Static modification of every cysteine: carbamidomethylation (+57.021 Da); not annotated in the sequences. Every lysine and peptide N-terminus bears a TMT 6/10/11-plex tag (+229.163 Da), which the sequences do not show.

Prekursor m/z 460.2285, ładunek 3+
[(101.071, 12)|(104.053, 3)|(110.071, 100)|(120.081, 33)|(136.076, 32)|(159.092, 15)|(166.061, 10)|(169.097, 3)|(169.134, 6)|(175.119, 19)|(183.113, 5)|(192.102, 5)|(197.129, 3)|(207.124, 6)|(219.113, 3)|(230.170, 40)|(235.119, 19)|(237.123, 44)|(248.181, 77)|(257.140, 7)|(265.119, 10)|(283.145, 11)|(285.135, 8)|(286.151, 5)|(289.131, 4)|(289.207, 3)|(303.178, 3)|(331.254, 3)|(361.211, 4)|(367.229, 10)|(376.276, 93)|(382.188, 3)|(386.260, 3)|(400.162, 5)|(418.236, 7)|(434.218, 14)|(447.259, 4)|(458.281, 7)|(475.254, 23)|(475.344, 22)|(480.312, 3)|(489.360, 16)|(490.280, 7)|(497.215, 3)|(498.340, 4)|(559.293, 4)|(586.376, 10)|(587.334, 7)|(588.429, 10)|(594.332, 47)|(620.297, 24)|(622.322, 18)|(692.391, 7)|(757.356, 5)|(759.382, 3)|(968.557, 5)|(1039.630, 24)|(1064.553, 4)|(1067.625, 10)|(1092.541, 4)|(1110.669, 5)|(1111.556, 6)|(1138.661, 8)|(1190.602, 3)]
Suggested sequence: MGGFHWMQR
Confidence: 0.99
Modifications: only the fixed ones; Chemical formula: C59[13C]4H92N17[15N]O13S2; Monoisotopic mass: 1377.6637 Da; Error: -0.0 ppm; Bonds covered: 8 of 8; Residues the ladder does not order: none
Assignments:
m/z 175.119: y1+
m/z 303.178: y2+
m/z 434.218: y3+
m/z 620.297: y4+
m/z 757.356: y5+
m/z 361.211: b1+
m/z 418.236: b2+
m/z 475.254: b3+
m/z 622.322: b4+
m/z 759.382: b5+
m/z 286.151: y2-NH3+
m/z 447.259: a3+
m/z 594.332: a4+
m/z 101.071: immonium Q
m/z 104.053: immonium M
m/z 110.071: immonium H
m/z 120.081: immonium F
m/z 159.092: immonium W
m/z 230.170: whole tag

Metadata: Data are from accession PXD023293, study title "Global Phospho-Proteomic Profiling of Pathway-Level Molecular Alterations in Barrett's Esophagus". This one is from Homo sapiens. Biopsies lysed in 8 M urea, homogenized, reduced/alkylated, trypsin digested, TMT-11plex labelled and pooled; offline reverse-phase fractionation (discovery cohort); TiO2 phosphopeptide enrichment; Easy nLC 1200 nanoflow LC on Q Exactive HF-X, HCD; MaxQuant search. Sample details: material: esophageal biopsy; multiplexed: Barrett's esophagus, paired adjacent normal and non-Barrett's control biopsies. Digestion enzyme: trypsin. MS instrument: Q Exactive HF-X. Fragment peaks have been charge-reduced to 1+ wherever their charge could be determined.